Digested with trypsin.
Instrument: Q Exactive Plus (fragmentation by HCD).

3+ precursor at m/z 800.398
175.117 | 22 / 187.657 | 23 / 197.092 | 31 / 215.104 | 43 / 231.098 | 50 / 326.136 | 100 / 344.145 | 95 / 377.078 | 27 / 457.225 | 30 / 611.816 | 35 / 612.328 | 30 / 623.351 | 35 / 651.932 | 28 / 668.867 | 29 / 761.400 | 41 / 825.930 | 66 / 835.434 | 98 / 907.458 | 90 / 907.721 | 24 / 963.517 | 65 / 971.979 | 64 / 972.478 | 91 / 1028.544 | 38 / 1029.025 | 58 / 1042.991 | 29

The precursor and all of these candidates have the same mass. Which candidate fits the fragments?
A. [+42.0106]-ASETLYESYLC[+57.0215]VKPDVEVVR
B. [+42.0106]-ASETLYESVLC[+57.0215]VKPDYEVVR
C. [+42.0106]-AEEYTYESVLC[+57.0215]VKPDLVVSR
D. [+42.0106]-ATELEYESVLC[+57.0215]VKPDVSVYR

Candidate D: [+42.0106]-ATELEYESVLC[+57.0215]VKPDVSVYR. In terms of matched b and y ions, the counts are 1 for A, 1 for B, 1 for C and 13 for D.

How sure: 0.99
Peak identities: {"y1": 175.117, "y5": 623.351, "y7": 835.434, "y8": 963.517, "y10 2+": 611.816, "y13 2+": 761.400, "y14 2+": 825.930, "y15 2+": 907.458, "y16 2+": 971.979, "y17 2+": 1028.544, "b2": 215.104, "b3": 344.145, "b4": 457.225, "b2-H2O": 197.092, "b3-H2O": 326.136, "internal TE": 231.098, "y16 2+ isotope": 972.478}